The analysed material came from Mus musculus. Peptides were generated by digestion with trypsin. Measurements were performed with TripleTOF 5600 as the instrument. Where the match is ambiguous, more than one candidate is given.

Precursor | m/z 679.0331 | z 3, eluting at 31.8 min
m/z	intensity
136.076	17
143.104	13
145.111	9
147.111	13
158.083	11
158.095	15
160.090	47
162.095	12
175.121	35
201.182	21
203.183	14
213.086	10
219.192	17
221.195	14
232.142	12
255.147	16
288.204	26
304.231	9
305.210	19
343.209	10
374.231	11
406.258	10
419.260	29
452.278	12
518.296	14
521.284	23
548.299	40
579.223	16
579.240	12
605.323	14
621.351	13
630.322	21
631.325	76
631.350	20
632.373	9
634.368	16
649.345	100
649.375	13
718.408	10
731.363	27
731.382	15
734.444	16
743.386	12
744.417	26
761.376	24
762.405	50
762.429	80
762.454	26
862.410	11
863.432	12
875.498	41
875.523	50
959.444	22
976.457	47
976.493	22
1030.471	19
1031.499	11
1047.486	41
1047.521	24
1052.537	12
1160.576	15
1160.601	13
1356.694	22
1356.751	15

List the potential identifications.
[+304.2054]-NETIILANTENTELR (near certain, 99%)

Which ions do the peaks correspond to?
158.095	y1-NH3
175.121	y1
288.204	y2
419.260	b1
518.296	y4
548.299	b2
621.351	a3
631.325	b3-H2O
649.345	b3
744.417	y13++
761.376	y6
762.429	b4
862.410	y7
875.523	b5
959.444	y8-NH3
976.457	y8
1030.471	y9-NH3
1047.521	y9
1160.601	y10